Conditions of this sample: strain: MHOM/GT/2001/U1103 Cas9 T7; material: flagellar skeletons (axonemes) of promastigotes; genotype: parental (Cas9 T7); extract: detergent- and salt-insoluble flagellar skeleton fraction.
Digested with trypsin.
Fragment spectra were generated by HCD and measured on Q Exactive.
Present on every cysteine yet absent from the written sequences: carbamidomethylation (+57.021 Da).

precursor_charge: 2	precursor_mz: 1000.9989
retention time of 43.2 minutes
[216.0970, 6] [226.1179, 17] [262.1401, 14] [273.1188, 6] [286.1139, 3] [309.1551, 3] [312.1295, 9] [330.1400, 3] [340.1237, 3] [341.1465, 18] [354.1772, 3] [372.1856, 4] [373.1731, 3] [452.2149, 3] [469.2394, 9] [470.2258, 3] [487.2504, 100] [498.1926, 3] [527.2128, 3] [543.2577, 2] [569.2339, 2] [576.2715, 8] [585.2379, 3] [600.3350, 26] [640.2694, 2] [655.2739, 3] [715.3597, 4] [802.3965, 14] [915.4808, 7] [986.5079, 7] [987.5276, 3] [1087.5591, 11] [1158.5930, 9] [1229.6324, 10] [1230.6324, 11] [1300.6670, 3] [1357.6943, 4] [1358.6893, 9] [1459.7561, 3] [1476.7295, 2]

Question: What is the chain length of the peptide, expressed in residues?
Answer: 22 residues in total.

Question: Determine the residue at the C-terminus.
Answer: K, that is, lysine.

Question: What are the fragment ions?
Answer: 216.0970 = internal NT, 226.1179 = internal PQ, 262.1401 = y2, 273.1188 = internal GNT, 286.1139 = internal GGGN, 330.1400 = internal GGNT, 341.1465 = internal PQD, 354.1772 = b5-H2O, 372.1856 = b5, 373.1731 = y3-NH3, 469.2394 = y4-H2O, 470.2258 = y4-NH3, 487.2504 = y4, 543.2577 = b7, 600.3350 = y5, 715.3597 = y6, 802.3965 = y7, 915.4808 = y8, 986.5079 = y9, 1087.5591 = y10, 1158.5930 = y11, 1229.6324 = y12, 1230.6324 = y12 iso1, 1300.6670 = y13, 1357.6943 = y14

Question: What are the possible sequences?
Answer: VSAGGGNTGAAATALSDLPQDK (prob. 99%)

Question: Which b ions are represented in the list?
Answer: b5 and b7.

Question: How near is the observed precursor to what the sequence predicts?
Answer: Theoretical m/z 1000.9978; mass error +1.1 ppm.